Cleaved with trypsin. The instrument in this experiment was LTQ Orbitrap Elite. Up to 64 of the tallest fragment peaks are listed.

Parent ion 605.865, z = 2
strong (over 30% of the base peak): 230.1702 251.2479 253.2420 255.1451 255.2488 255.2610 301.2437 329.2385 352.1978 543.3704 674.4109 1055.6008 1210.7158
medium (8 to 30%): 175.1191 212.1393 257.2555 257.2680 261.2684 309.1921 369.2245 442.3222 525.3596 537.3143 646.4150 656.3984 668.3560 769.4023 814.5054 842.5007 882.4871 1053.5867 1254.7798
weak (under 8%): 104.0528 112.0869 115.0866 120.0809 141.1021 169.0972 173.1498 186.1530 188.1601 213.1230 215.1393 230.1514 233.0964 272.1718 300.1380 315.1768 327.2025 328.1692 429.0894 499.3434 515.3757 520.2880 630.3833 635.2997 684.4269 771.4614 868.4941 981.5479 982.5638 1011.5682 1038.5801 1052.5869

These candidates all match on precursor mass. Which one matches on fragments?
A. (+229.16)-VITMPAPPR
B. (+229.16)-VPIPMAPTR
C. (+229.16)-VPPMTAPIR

A
The counts of b and y ions that match are 13 for A, 3 for B and 3 for C.

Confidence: 0.99
Annotation: {"175.12": "y1+", "272.17": "y2+", "369.22": "y3+", "537.31": "y5+", "668.36": "y6+", "769.40": "y7+", "882.49": "y8+", "329.24": "b1+", "442.32": "b2+", "543.37": "b3+", "674.41": "b4+", "771.46": "b5+", "842.50": "b6+", "255.15": "y2-NH3+", "352.20": "y3-NH3+", "520.29": "y5-NH3+", "525.36": "b3-H2O+", "656.40": "b4-H2O+", "301.24": "a1+", "515.38": "a3+", "646.42": "a4+", "814.51": "a6+", "1210.72": "p+", "141.10": "int. PA-CO", "169.10": "int. PA", "215.14": "int. IT", "233.10": "int. TM", "300.14": "int. MPA", "104.05": "imm M", "112.09": "imm R-NH3", "230.17": "tag ion"}